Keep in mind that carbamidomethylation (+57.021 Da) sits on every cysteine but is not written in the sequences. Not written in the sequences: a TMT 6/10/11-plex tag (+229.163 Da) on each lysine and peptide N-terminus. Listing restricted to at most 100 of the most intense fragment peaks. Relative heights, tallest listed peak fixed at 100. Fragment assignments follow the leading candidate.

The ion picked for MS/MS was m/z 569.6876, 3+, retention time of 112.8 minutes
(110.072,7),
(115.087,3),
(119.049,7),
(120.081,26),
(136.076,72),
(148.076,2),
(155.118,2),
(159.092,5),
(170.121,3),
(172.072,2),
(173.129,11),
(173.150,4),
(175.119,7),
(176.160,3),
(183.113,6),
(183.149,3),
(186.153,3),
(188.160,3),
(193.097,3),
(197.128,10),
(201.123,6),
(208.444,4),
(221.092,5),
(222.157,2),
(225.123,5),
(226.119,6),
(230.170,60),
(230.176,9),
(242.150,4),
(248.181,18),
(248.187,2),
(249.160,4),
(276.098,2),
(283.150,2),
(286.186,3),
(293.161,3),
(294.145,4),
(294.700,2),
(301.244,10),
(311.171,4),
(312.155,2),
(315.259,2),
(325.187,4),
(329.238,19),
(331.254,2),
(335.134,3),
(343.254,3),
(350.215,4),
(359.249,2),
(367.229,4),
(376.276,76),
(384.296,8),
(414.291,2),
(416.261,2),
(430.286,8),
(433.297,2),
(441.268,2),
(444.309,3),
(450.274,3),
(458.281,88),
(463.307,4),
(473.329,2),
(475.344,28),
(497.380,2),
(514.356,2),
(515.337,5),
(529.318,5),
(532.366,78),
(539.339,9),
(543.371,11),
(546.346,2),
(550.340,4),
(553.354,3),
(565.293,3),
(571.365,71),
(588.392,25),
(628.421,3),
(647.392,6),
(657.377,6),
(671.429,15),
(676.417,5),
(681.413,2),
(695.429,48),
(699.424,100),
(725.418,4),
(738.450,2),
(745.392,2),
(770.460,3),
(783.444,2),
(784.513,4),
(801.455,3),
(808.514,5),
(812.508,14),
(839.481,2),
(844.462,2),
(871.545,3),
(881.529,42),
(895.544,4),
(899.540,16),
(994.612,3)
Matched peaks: immonium Y = 136.076; int IS-CO = 173.129; int IS-H2O = 183.113; int YG-CO = 193.097; int IS = 201.123; int YG = 221.092; whole tag = 230.170; int LQ = 242.150; a1+ = 301.244; b1+ = 329.238; y1-NH3+ = 359.249; y1+ = 376.276; a2+ = 430.286; b2+ = 458.281; y2+ = 475.344; y3-H2O+ = 514.356; y3-NH3+ = 515.337; y3+ = 532.366; a3+ = 543.371; b3-H2O+ = 553.354; b3+ = 571.365; a4+ = 671.429; b4-H2O+ = 681.413; y4+ = 695.429; b4+ = 699.424; a5+ = 784.513; y5+ = 808.514; b5+ = 812.508; a6+ = 871.545; b6-H2O+ = 881.529; y6+ = 895.544; b6+ = 899.540; b7-H2O+ = 994.612
Best hit: VELQISIYGVK
ID confidence: 99%
Mods: only the fixed ones
Formula: C74[13C]8H137N15[15N]2O21
Calculated mass: 1706.0384 Da
Backbone bonds with an ion: 10 of 10
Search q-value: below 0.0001
Organism: Homo sapiens
Precursor neutral mass: 1706.041 Da
Stretches of unproven order: none

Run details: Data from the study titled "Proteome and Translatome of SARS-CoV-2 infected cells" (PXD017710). The sample originates from Homo sapiens. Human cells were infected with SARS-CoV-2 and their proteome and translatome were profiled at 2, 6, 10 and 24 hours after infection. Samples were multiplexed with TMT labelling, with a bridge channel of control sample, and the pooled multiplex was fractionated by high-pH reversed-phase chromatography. Experimental condition: run type: fraction series; material: cells; fraction: 6. The peptides result from digestion with trypsin. Peptides were fragmented with HCD and the spectra were recorded on Q Exactive HF.